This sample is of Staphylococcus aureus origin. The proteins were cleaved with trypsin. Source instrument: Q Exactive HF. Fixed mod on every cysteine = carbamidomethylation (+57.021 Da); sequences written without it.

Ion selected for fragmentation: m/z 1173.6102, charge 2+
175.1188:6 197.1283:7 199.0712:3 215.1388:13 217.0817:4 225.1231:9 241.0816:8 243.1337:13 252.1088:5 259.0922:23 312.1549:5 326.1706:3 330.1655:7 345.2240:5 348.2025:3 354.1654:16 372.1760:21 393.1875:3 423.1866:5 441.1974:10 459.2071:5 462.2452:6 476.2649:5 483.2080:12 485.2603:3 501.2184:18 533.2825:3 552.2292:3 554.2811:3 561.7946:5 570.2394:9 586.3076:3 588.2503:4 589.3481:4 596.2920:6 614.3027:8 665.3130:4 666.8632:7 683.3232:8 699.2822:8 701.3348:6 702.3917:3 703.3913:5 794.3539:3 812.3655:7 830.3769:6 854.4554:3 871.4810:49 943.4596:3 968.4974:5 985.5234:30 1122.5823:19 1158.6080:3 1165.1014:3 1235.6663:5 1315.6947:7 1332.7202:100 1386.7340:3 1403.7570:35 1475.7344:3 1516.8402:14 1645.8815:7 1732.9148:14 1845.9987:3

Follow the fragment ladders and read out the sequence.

Neutral mass 2345.206 Da (precursor m/z 1173.6102, 2+).

Reading the y ions from the C-terminus, with water plus a proton (19.018) as the start:
y1 175.1188: +156.1010 = R
y3 345.2240: +170.1052 = a gap that may be A + V, or G + L/I (this step gives no order)
y4 476.2649: +131.0409 = M
y5 589.3481: +113.0832 = L/I
y6 703.3913: +114.0432 = N
y8 871.4810: +168.0897 = a gap that may be A + P (this step gives no order)
y9 985.5234: +114.0424 = N
y10 1122.5823: +137.0589 = H
y11 1235.6663: +113.0840 = L/I
y12 1332.7202: +97.0539 = P
y13 1403.7570: +71.0368 = A
y14 1516.8402: +113.0832 = L/I
y15 1645.8815: +129.0413 = E
y16 1732.9148: +87.0333 = S
y17 1845.9987: +113.0839 = L/I
Going from the last y ion to the whole peptide (MH+): 500.21 = residues not identified by this step

For the b series, read from the N-terminus and start from a proton (1.007):
b2 243.1337: +242.1264 = a gap that may be E + L/I, or K + N (this step gives no order)
b3 372.1760: +129.0423 = E
b4 501.2184: +129.0424 = E
b5 614.3027: +113.0843 = L/I
b6 701.3348: +87.0321 = S
b7 830.3769: +129.0421 = E
b8 943.4596: +113.0827 = L/I
b ion 1475.7344: +532.2748 = residues not identified by this step

Partial sequence: [242.1264 Da]EELSELAPLHN[168.0897 Da]NLM[170.1052 Da]R. L = Leu or Ile.

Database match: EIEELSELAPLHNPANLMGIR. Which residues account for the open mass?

- EI: calculated 242.127, observed 242.1264
- PA: calculated 168.090, observed 168.0897
- GI: calculated 170.106, observed 170.1052
Calculated mass 2345.205 Da; observed 2345.206 Da.

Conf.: 0.99
Marked peaks: 175.1188 (y1), 345.2240 (y3), 476.2649 (y4), 589.3481 (y5), 703.3913 (y6), 871.4810 (y8), 985.5234 (y9), 1122.5823 (y10), 561.7946 (y10++), 1235.6663 (y11), 1332.7202 (y12), 666.8632 (y12++), 1403.7570 (y13), 1516.8402 (y14), 1645.8815 (y15), 1732.9148 (y16), 1845.9987 (y17), 243.1337 (b2), 372.1760 (b3), 501.2184 (b4), 614.3027 (b5), 701.3348 (b6), 830.3769 (b7), 943.4596 (b8), 1475.7344 (b13), 854.4554 (y8-NH3), 968.4974 (y9-NH3), 1315.6947 (y12-NH3), 1386.7340 (y13-NH3), 225.1231 (b2-H2O), 354.1654 (b3-H2O), 483.2080 (b4-H2O), 596.2920 (b5-H2O), 683.3232 (b6-H2O), 812.3655 (b7-H2O), 215.1388 (a2), 586.3076 (a5), 1165.1014 (precursor-NH3++), 199.0712 (internal-SE-H2O), 217.0817 (internal-SE), 241.0816 (internal-EE-H2O), 252.1088 (internal-HN), 259.0922 (internal-EE), 312.1549 (internal-ELS-H2O), 330.1655 (internal-ELS), 348.2025 (internal-PLH), 459.2071 (internal-EELS), 462.2452 (internal-PLHN), 485.2603 (internal-IEEL)